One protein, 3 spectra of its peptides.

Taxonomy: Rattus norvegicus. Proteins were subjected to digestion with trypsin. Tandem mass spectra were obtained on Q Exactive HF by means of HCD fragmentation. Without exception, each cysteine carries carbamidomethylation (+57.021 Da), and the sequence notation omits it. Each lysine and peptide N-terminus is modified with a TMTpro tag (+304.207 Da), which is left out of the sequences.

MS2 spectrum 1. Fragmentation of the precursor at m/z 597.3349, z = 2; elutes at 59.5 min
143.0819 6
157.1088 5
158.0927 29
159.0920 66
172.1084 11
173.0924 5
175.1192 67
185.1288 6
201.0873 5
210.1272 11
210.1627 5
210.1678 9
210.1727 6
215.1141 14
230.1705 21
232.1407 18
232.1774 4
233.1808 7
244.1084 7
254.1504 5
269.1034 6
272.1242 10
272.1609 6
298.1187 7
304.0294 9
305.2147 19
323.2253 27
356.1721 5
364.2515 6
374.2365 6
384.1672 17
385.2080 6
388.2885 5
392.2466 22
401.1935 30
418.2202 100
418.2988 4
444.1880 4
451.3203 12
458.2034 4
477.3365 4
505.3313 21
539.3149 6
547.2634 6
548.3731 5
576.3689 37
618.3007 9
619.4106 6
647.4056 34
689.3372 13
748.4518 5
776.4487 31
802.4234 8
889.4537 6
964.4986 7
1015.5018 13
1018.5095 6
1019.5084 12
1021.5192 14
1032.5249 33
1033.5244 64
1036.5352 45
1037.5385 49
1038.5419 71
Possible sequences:
1. SLAAEWGR - near certain
Fragment ions:
- y3, 418.2202
- y1, 175.1192
- W immonium, 159.0920
- b3, 576.3689
- b4, 647.4056
- b5, 776.4487
- y3-NH3, 401.1935
- y1-NH3, 158.0927
- b1, 392.2466
- b2, 505.3313
- tag ion, 305.2147
- y2, 232.1407
- y2-NH3, 215.1141
- y6, 689.3372
- internal-AAE, 272.1242
- y5, 618.3007
- y7, 802.4234
- internal-WG, 244.1084
- internal-LA, 185.1288
- internal-LAAE, 385.2080
- a1, 364.2515
- y4, 547.2634
- a4, 619.4106
- internal-AA, 143.0819
- internal-AE, 201.0873
- a3, 548.3731
- internal-AE-CO, 173.0924
- y1-H2O, 157.1088
- a5, 748.4518
- internal-AAEW, 458.2034
- internal-AEWG, 444.1880
- a2, 477.3365

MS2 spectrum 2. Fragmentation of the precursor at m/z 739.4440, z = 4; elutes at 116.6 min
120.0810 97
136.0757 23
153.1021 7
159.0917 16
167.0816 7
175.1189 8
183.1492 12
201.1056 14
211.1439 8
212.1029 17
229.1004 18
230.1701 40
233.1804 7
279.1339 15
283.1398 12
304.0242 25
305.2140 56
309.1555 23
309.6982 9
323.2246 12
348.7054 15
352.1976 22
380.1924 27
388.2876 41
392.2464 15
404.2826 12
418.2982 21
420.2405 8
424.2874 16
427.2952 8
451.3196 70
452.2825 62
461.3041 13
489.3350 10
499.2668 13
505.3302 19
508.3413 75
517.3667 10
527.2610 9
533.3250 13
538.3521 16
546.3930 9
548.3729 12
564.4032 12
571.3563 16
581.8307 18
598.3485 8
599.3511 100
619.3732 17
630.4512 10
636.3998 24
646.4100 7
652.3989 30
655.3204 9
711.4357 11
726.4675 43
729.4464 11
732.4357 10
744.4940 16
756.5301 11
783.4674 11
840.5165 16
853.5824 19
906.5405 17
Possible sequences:
1. FFPPILKPMLPPNAFQGK - near certain
Fragment ions:
- b2, 599.3511
- F immonium, 120.0810
- y2, 508.3413
- y1, 451.3196
- b1, 452.2825
- tag ion, 305.2140
- b7(2+), 726.4675
- internal-PPNA, 380.1924
- y3, 636.3998
- internal-PPN, 309.1555
- internal-PPILK, 853.5824
- y8(2+), 581.8307
- internal-PM, 229.1004
- b5, 906.5405
- y3-NH3, 619.3732
- internal-PN, 212.1029
- a1, 424.2874
- b9(2+), 840.5165
- a2, 571.3563
- internal-PM-CO, 201.1056
- internal-PI-CO, 183.1492
- internal-PNA, 283.1398
- internal-PILK, 756.5301
- y4, 783.4674
- internal-PPNAF, 527.2610
- internal-LK, 546.3930
- internal-PPNAFQ, 655.3204
- internal-PI, 211.1439

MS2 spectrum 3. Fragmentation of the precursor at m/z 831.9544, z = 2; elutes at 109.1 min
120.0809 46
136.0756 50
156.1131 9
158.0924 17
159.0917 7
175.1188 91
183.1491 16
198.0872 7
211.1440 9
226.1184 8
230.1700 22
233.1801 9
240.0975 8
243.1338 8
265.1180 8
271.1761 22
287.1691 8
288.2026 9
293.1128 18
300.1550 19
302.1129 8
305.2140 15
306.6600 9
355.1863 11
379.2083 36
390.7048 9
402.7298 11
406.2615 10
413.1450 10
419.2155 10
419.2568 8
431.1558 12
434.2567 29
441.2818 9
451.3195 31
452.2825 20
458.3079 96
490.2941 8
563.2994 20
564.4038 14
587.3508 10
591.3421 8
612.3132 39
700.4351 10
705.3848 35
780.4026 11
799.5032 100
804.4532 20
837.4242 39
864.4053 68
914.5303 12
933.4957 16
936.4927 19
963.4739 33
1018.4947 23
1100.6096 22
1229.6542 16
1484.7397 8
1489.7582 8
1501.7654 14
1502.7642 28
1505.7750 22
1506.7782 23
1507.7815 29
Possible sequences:
1. EEWDVIEGLIR - near certain
Fragment ions:
- y7, 799.5032
- y4, 458.3079
- y1, 175.1188
- b4, 864.4053
- b5, 963.4739
- b1, 434.2567
- y2-NH3, 271.1761
- y9, 1100.6096
- b2, 563.2994
- internal-IEG, 300.1550
- y1-NH3, 158.0924
- y10, 1229.6542
- tag ion, 305.2140
- y8, 914.5303
- internal-EWD, 431.1558
- a1, 406.2615
- internal-EWD-H2O, 413.1450
- y5, 587.3508
- y6, 700.4351
- y4-NH3, 441.2818
- y2, 288.2026
- internal-IE, 243.1338
- internal-WD, 302.1129
- W immonium, 159.0917
Apparently also in the isolation window: FCPAGVYEFVPLEQGDGFR (3+), giving y3 379.2083, b2 612.3132, b4 780.4026, b5 837.4242, b6 936.4927, y9 1018.4947

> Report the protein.
2,4-dienoyl-CoA reductase [(3E)-enoyl-CoA-producing], mitochondrial (Decr1, Q64591).

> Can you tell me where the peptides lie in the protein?
FFPPILKPMLPPNAFQGK (43-60), SLAAEWGR (223-230), EEWDVIEGLIR (320-330).

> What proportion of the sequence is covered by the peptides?
Covered: 37 of 335 residues = 11%.